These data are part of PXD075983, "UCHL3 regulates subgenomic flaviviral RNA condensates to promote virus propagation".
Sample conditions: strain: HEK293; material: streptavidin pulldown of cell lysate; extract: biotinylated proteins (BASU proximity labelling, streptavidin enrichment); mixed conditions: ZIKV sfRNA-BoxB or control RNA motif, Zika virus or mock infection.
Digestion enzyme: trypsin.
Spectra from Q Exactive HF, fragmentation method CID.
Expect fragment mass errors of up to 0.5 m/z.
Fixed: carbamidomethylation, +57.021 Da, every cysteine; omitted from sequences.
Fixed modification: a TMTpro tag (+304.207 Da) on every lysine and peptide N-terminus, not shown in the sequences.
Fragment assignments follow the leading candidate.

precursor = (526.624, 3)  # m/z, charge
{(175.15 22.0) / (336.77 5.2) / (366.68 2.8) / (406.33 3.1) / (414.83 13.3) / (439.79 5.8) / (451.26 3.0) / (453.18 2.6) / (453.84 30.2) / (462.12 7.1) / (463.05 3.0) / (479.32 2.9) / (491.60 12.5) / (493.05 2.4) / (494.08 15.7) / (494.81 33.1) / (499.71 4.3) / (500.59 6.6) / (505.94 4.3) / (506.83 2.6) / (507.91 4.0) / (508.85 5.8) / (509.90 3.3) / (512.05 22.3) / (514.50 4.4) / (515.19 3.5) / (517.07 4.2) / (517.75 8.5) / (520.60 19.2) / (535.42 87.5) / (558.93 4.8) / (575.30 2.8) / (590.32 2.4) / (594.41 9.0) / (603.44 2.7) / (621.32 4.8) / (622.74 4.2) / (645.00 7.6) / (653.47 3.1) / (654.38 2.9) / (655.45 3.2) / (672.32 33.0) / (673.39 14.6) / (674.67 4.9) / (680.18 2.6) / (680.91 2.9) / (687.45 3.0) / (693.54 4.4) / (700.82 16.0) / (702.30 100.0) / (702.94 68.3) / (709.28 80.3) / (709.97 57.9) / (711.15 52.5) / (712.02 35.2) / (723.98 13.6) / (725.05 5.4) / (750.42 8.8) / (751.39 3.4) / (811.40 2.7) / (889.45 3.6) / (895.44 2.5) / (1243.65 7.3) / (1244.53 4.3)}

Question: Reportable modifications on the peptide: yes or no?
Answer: None.

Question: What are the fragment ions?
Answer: 175.15 [y(1)], 336.77 [y(6)(2+)], 414.83 [y(7)(2+)], 453.84 [b(5)(2+)], 462.12 [y(4)], 463.05 [y(4) M+1], 479.32 [y(8)(2+)], 558.93 [b(7)(2+)], 575.30 [y(5)], 603.44 [b(3)-H2O], 621.32 [b(3)], 645.00 [b(9)(2+)], 672.32 [y(6)], 673.39 [y(6) M+1], 702.30 [b(10)(2+)], 750.42 [b(4)], 751.39 [b(4) M+1]

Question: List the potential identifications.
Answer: SQTERPLATDR
Conf.: confident, 99%

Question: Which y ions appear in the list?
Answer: y1, y4, y5, y6, y7 and y8.